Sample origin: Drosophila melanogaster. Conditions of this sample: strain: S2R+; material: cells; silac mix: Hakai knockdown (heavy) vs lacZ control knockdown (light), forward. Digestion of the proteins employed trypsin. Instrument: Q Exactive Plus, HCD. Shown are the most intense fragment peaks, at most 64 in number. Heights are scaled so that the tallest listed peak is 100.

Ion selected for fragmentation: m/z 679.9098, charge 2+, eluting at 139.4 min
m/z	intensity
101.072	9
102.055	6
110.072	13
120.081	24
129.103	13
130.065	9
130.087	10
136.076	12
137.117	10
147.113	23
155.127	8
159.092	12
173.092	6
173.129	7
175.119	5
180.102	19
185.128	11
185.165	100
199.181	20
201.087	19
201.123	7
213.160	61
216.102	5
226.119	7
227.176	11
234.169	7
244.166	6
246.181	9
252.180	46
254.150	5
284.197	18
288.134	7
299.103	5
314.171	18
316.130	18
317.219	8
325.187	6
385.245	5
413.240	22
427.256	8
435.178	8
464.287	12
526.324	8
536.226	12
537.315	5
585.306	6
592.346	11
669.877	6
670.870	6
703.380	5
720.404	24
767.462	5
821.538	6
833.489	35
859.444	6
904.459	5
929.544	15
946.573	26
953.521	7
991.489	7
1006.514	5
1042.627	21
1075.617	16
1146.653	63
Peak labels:
- 147.113: y1 +K
- 246.181: y2 +V
- 317.219: y3 +A
- 464.287: y4 +F
- 592.346: y5 +Q
- 720.404: y6 +Q
- 833.489: y7 +L
- 946.573: y8 +L
- 1075.617: y9 +E
- 1146.653: y10 +A
- 213.160: b2 +VI
- 284.197: b3 +A
- 413.240: b4 +E
- 526.324: b5 +L
- 767.462: b7 +LQ
- 129.103: y1-18
- 130.087: y1-17
- 703.380: y6-17
- 929.544: y8-17
- 185.165: a2
- 385.245: a4
- 173.092: int AE-28
- 185.128: int IA
- 199.181: int LL-28
- 201.087: int AE
- 227.176: int LL
- 314.171: int IAE
- 427.256: int IAEL
- 101.072: Q immonium
- 102.055: E immonium
- 120.081: F immonium
Rank 1: VIAELLQQFAVK (0.99)
PTMs: none; Elemental formula: C64H107N15O17; Theoretical neutral mass: 1357.7969 Da; Precursor error: +6.0 ppm; Intensity explained: 66%; Cleavages seen: 10 of 11; Protein: Phosphatidylinositol glycan anchor biosynthesis class T (PIG-T, Q9W3G0); Residues whose order the peaks leave open: V1-I2